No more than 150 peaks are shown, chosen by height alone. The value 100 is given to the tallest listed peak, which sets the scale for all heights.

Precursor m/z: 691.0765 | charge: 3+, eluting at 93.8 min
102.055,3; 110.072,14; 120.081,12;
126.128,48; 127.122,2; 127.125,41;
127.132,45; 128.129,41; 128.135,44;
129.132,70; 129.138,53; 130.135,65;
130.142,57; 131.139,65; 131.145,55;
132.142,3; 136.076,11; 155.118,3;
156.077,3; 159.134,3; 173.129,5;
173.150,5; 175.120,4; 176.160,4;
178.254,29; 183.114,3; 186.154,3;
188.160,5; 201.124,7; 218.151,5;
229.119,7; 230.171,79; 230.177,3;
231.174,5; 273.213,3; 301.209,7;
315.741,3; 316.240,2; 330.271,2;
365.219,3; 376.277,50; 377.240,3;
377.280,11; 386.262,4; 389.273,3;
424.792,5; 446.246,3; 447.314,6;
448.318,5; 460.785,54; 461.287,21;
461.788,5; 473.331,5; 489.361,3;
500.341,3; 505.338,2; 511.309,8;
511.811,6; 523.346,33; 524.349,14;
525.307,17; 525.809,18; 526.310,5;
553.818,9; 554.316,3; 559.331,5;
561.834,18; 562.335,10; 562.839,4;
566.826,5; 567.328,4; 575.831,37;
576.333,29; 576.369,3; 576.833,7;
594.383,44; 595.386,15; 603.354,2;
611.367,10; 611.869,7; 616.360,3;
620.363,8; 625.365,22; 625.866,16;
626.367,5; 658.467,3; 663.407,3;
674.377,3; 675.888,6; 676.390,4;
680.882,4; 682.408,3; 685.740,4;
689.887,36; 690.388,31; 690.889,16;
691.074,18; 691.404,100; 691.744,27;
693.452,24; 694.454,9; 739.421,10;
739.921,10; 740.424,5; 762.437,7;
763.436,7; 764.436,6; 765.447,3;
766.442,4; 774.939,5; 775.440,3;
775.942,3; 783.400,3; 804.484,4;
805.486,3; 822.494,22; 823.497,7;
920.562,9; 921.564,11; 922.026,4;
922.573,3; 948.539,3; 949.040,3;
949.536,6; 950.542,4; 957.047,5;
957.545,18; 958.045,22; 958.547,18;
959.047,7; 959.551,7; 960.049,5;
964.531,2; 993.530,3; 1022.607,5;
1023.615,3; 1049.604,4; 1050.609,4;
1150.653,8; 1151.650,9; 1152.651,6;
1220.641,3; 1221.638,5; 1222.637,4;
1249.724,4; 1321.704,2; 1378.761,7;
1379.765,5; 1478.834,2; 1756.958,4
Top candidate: [TMT6plex]-AK[TMT6plex]FDETVEVAFK[TMT6plex]
Probability correct: 99%
Not ruled out: -
Elemental formula: C88[13C]12H158N17[15N]3O26
Theoretical neutral mass: 2070.1970 Da
Share of listed intensity explained: 69%
Backbone bonds with an ion: 10 of 11
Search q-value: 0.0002
Protein match: Large ribosomal subunit protein uL1 (rplA, B8G1V1)
Position in protein: 36-47
Residues the ladder does not order: F3-D4
Annotation: y1 at 376.277, y2 at 523.346, y3 at 594.383, y4 at 693.452, y5 at 822.494, y6 at 921.564, y7 at 1022.607, y8 at 1151.650, b1 at 301.209, b2 at 658.467, b4 at 920.562, b4^2 at 460.785, b5 at 1049.604, b5^2 at 525.307, b6 at 1150.653, b6^2 at 575.831, b7 at 1249.724, b7^2 at 625.365, b8 at 1378.761, b9^2 at 739.421, b10^2 at 774.939, y2-H2O at 505.338, y3-H2O at 576.369, y5-H2O at 804.484, b6-H2O^2 at 566.826, b7-H2O^2 at 616.360, b8-H2O^2 at 680.882, a1 at 273.213, parent^3 at 691.074, TV-CO internal at 173.129, TV-H2O internal at 183.114, TV internal at 201.124, VE internal at 229.119, K[TMT6plex]FD internal at 620.363, immonium E at 102.055, immonium F at 120.081, tag ion at 230.171, reporter ion at 126.128, reporter ion at 127.122, reporter ion at 127.125, reporter ion at 127.132, reporter ion at 128.129, reporter ion at 128.135, reporter ion at 129.132, reporter ion at 129.138, reporter ion at 130.135, reporter ion at 130.142, reporter ion at 131.139, reporter ion at 131.145, reporter ion M+1 at 132.142, tag ion M+1 at 231.174, y1 M+1 at 377.280, b4^2 M+1 at 461.287, b4^2 M+2 at 461.788, y2 M+1 at 524.349, b5^2 M+1 at 525.809, b5^2 M+2 at 526.310, b6-H2O^2 M+1 at 567.328, b6^2 M+1 at 576.333, b6^2 M+2 at 576.833, y3 M+1 at 595.386, b7^2 M+1 at 625.866, b7^2 M+2 at 626.367, y4 M+1 at 694.454, b9^2 M+1 at 739.921, b9^2 M+2 at 740.424, b10^2 M+1 at 775.440, b10^2 M+2 at 775.942, y5-H2O M+1 at 805.486, y5 M+1 at 823.497, y6 M+1 at 922.573, y7 M+1 at 1023.615, b5 M+1 at 1050.609, y8 M+1 at 1152.651, b8 M+1 at 1379.765

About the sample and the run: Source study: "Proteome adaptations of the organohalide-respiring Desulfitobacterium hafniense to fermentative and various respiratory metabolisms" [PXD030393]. Sampled organism(s): Desulfitobacterium hafniense DCB-2. The sample: strain: DCB-2; material: cells; extract: OFF-Gel peptide fraction; fraction: 02. Digest: trypsin. For these measurements the instrument was Orbitrap Fusion Lumos and fragmentation was done by HCD.